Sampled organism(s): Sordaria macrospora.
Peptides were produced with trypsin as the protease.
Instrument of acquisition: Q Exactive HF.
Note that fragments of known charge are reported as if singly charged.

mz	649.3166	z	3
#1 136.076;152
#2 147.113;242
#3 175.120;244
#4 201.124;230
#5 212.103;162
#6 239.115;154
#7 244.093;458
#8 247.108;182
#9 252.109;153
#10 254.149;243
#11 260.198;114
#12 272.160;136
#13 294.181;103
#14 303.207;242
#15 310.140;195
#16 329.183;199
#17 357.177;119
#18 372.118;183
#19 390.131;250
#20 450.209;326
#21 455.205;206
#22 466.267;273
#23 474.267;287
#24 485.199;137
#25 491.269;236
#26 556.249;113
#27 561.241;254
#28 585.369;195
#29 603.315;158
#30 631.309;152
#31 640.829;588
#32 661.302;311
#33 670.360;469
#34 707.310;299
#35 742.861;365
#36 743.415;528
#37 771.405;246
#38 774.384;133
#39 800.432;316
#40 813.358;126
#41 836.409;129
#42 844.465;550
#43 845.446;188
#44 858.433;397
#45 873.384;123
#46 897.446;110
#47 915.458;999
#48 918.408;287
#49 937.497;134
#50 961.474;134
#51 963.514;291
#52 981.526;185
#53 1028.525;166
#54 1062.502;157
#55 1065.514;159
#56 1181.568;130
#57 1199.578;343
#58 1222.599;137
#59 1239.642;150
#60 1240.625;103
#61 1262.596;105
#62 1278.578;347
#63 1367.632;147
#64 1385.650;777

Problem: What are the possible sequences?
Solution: {"GAEPTHNPNLGSTGFYGVK": "99%"}

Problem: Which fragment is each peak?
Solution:
915.458 y9
670.360 y6
858.433 y8
450.209 int. PTHN
661.302 int. PTHNPN
707.310 b7
918.408 b9
466.267 y4
771.405 y7
303.207 y3
147.113 y1
136.076 imm Y
1239.642 y12
1222.599 y12-NH3
836.409 y16-NH3^2+
897.446 y9-H2O

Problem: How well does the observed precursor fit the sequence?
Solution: Using the theoretical m/z of 649.3183, one obtains an error of -2.6 ppm.